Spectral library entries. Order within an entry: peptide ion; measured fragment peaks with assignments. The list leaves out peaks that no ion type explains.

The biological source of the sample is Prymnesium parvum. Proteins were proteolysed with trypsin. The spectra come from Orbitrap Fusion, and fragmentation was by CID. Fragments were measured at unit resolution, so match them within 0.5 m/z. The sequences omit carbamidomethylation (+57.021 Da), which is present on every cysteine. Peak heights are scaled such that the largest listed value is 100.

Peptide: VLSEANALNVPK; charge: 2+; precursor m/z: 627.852
185.20 8 a(2)
213.17 18 b(2)
226.24 10 y(2)-H2O
244.17 95 y(2)
343.21 25 y(3)
411.24 6 b(4)-H2O
429.21 5 b(4)
457.21 29 y(4)
472.31 4 a(5)
482.27 7 b(5)-H2O
500.27 10 b(5)
521.72 19 y(10)^2
570.40 20 y(5)
578.39 6 y(11)^2
618.93 80 p-H2O^2
641.37 8 y(6)
668.40 8 b(7)-NH3
685.35 8 b(7)
755.48 27 y(7)
798.45 9 b(8)
799.39 5 b(8) 13C
826.53 27 y(8)
894.48 4 b(9)-H2O
912.49 12 b(9)
955.57 16 y(9)
993.60 8 b(10)-H2O
994.49 15 b(10)-NH3
1011.56 88 b(10)
1042.59 100 y(10)
Confidence in the match: confident, 99%

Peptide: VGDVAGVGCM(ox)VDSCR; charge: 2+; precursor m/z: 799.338
272.05 4 b(3)
343.21 14 a(4)
371.29 4 b(4)
422.17 13 y(3)
442.23 17 b(5)
481.35 4 b(6)-H2O
499.23 8 b(6)
537.22 23 y(4)
580.40 6 b(7)-H2O
598.30 35 b(7)
614.26 5 y(11)^2
783.29 9 y(6)
790.39 28 p-H2O^2
943.33 13 y(7)
1000.39 100 y(8)
1001.35 4 y(8) 13C
1061.45 9 b(11)
1099.52 11 y(9)
1156.45 48 y(10)
1176.50 9 b(12)
1227.48 23 y(11)
Confidence in the match: confident, 99%

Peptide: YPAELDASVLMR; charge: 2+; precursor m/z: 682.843
233.09 12 a(2)
261.11 20 b(2)
332.16 15 b(3)
419.29 15 y(3)
461.24 39 b(4)
518.45 20 y(4)
546.25 21 a(5)
574.30 34 b(5)
588.37 17 y(5)-NH3
601.35 100 y(11)^2
605.34 42 y(5)
671.27 16 b(6)-H2O
673.87 64 p-H2O^2
676.38 56 y(6)
677.32 27 y(6) 13C
791.45 76 y(7)
792.39 33 y(7) 13C
904.58 96 y(8)
905.45 31 y(8) 13C
946.55 15 b(9)
1033.51 35 y(9)
1104.59 71 y(10)
1105.51 29 y(10) 13C
1201.61 11 y(11)
Confidence in the match: confident, 99%

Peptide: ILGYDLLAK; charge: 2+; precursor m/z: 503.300
199.18 31 a(2)
218.16 1 y(2)
227.18 35 b(2)
284.27 2 b(3)
447.23 2 b(4)
559.42 3 y(5)
722.51 3 y(6)
723.49 1 y(6) 13C
779.52 100 y(7)
780.44 57 y(7) 13C
892.56 8 y(8)
893.59 4 y(8) 13C
Confidence in the match: confident, 99%

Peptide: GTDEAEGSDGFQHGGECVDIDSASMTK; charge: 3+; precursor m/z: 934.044
385.09 9 b(4)-H2O
456.15 9 b(5)-H2O
466.31 9 y(4)
474.26 15 b(5)
585.25 23 b(6)-H2O
586.23 12 b(6)-H2O 13C
603.24 18 b(6)
624.32 22 y(6)
625.41 12 y(6) 13C
642.25 10 b(7)-H2O
739.40 33 y(7)
740.32 20 y(7) 13C
852.55 17 y(8)
862.36 19 b(9)
967.42 47 y(9)
970.01 10 y(18)^2
975.06 9 b(19)^2
1027.90 26 y(19)^2
1049.46 20 y(10)-NH3
1066.47 19 b(11) or y(10)
1071.31 20 y(20)^2
1099.92 100 y(21)^2
1163.98 9 y(22)^2
1226.59 13 y(11)
1227.43 10 y(11) 13C
Confidence in the match: confident, 99%

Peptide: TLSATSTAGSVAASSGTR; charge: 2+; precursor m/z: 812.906
420.18 25 y(4)
474.12 6 b(5)
507.26 43 y(5)
578.22 20 y(6)
649.36 53 y(7)
696.91 6 y(16)-H2O^2
715.51 16 b(8)-H2O
733.30 11 b(8)
748.38 33 y(8)
790.42 12 b(9)
803.84 54 p-H2O^2
835.54 17 y(9)
874.49 15 y(10)-H2O
892.43 100 y(10)
958.42 25 b(11)-H2O
963.42 11 y(11)
976.69 6 b(11)
1047.56 10 b(12)
1064.55 19 y(12)
1100.47 9 b(13)-H2O
1118.69 10 b(13)
1151.68 36 y(13)
1252.64 17 y(14)
1323.78 7 y(15)
Confidence in the match: confident, 99%